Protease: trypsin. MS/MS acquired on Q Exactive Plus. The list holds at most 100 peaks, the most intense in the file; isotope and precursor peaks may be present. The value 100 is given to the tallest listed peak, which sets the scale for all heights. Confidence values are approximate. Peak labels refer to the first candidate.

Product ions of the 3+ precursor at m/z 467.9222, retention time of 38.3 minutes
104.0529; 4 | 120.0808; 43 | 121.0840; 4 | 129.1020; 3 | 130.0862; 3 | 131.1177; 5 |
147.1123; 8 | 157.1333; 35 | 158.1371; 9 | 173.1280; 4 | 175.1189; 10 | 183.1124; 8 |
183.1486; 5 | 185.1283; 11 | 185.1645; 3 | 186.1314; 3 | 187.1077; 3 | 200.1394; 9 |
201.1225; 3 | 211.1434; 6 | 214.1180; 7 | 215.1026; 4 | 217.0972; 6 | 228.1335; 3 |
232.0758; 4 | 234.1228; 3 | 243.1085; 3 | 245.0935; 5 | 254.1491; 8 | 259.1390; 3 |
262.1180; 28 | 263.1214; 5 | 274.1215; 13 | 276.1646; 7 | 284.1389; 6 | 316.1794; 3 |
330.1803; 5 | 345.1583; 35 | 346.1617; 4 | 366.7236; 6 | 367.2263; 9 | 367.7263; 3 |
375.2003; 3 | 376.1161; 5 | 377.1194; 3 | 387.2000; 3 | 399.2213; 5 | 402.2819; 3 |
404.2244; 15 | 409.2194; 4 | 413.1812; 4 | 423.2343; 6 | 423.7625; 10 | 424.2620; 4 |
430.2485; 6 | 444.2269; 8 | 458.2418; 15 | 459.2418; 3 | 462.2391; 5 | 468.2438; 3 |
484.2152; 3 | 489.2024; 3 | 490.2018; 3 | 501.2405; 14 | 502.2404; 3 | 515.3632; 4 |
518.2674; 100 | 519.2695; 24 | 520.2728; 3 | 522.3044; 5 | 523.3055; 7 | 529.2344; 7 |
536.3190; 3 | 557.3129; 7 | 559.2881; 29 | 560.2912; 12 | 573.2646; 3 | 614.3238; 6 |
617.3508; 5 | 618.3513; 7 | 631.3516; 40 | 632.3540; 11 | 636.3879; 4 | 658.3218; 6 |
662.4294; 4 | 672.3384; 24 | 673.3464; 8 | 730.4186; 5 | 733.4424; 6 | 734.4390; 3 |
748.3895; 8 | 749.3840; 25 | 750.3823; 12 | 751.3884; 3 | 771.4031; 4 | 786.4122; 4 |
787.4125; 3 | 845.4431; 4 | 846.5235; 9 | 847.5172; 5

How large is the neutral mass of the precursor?
It is 1400.745 Da, since (m/z − 1.00728) × 3 gives that value.

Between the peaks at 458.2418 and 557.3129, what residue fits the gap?
Observed difference: 99.0711. Matching residue: valine (V). Residue mass: 99.0684.

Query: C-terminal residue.
Arginine (R).

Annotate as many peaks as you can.
175.1189 [y1 +R], 276.1646 [y2 +T], 404.2244 [y3 +Q], 518.2674 [y4 +N], 631.3516 [y5 +I], 316.1794 [y5^2+], 730.4186 [y6 +V], 845.4431 [y7 +D], 274.1215 [b2 +LC[Carbamidomethyl]], 345.1583 [b3 +A], 458.2418 [b4 +I], 557.3129 [b5 +V], 672.3384 [b6 +D], 771.4031 [b7 +V], 259.1390 [y2-NH3], 387.2000 [y3-NH3], 501.2405 [y4-NH3], 614.3238 [y5-NH3], 430.2485 [a4], 157.1333 [internal-AI-CO], 185.1283 [internal-AI], 187.1077 [internal-VD-CO], 200.1394 [internal-IN-CO], 215.1026 [internal-VD], 228.1335 [internal-IN], 232.0758 [internal-C[Carbamidomethyl]A], 243.1085 [internal-NQ], 399.2213 [internal-AIVD], 444.2269 [internal-C[Carbamidomethyl]AIV], 158.1371 [internal-AI-CO M+1], 186.1314 [internal-AI M+1], 346.1617 [b3 M+1], 459.2418 [b4 M+1], 502.2404 [y4-NH3 M+1], 519.2695 [y4 M+1], 520.2728 [y4 M+2], 632.3540 [y5 M+1], 673.3464 [b6 M+1]

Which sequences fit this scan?
1. LC[Carbamidomethyl]AIVDVINQTR (99%)

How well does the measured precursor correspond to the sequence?
The deviation from the calculated m/z of 467.9221 is +0.1 ppm.

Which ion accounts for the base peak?
The peak at m/z 518.2674 is y4: the last 4 residues (NQTR), charge 1+.

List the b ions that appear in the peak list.
b2, b3, b4, b5, b6 and b7.

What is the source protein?
Large ribosomal subunit protein eL14 (NEZAVI_LOCUS617, A0A9P0E848), residues 24 to 35.